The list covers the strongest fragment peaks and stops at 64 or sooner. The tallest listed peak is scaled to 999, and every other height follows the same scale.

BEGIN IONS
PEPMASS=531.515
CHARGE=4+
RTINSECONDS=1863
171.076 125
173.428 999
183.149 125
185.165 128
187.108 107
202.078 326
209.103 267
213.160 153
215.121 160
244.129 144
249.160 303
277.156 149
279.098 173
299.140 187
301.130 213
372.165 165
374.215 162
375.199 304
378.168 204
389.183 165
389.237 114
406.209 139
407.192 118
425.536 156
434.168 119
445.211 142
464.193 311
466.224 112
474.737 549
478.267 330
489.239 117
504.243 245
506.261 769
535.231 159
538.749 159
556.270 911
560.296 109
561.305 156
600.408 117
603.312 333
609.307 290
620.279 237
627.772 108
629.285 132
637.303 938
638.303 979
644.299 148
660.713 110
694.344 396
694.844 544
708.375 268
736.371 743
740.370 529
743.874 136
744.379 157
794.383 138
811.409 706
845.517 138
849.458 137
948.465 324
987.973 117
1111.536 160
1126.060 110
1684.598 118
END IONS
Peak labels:
ion	m/z
y3+ +NNK	375.199
y4+ +E	504.243
y5+ +V	603.312
y6+ +H	740.370
y7+ +A	811.409
y7++	406.209
y8+ +H	948.465
y8++	474.737
y9+ +Y	1111.536
y9++	556.270
y10+++ +Y	425.536
y11++ +I	694.344
y12++ +V	743.874
b3+ +KYD	407.192
b4+ +V	506.261
b5+ +M	637.303
b6+ +V	736.371
b7+ +I	849.458
y2-NH3+	244.129
y7-NH3+	794.383
y8-NH3++	466.224
y10-NH3++	629.285
b3-H2O+	389.183
b4-NH3+	489.239
b5-NH3+	620.279
a4+	478.267
a5+	609.307
a6+	708.375
int VI-CO	185.165
int HA	209.103
int VI	213.160
int IY-CO	249.160
int IY	277.156
int YD	279.098
int YH	301.130
int YHA	372.165
int YDV	378.168
int DVMV	445.211
int YYH	464.193
int YYHA	535.231
y11++ isotope	694.844
y12++ isotope	744.379
Likeliest peptide: KYDVMVIYYHAHVENNK
Probability correct: 0.99
Mods: none | Cleavages seen: 12 of 16 | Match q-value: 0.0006 | Observed mass: 2122.031 Da | Order not fixed by the main ion series: K1-D3, N15-K17

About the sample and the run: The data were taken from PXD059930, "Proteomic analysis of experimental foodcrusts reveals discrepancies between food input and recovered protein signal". Digestion was done with trypsin. Spectra from Orbitrap Fusion, fragmentation method HCD.